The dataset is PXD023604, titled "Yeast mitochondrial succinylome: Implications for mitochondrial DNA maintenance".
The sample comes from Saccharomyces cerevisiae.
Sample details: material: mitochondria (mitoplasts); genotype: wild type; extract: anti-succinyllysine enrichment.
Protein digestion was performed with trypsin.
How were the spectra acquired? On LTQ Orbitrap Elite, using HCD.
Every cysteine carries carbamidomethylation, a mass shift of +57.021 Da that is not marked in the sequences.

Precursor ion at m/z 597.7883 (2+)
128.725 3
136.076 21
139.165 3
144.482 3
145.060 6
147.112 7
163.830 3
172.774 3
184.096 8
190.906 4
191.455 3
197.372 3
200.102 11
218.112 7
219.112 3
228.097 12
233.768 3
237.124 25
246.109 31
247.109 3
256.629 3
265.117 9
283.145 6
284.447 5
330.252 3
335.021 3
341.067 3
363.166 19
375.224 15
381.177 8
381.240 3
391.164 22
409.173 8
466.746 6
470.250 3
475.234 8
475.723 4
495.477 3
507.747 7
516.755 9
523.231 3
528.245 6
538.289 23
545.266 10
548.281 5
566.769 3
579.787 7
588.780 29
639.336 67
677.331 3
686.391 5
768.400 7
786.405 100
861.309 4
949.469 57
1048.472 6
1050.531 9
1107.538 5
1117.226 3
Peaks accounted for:
ion	m/z
immonium Y	136.076
b2	145.060
y1	147.112
a3	218.112
b3-H2O	228.097
internal TY-CO	237.124
b3	246.109
internal TY-H2O	247.109
internal TY	265.117
y2	375.224
a4	381.177
b4-H2O	391.164
b4	409.173
y6^2+	475.234
y7-H2O^2+	516.755
y3	538.289
y8-H2O^2+	545.266
prec-H2O^2+	588.780
y4	639.336
y5-H2O	768.400
y5	786.405
y6	949.469
b8	1048.472
y8	1107.538
Peptide call: SGTYFTYK[+100.0160]K
P(correct): 75%
Alternative assignments: SGTYFTYKK[+100.0160] (prob. 15%)
Protein's organism: Saccharomyces cerevisiae
Observed mass: 1193.562 Da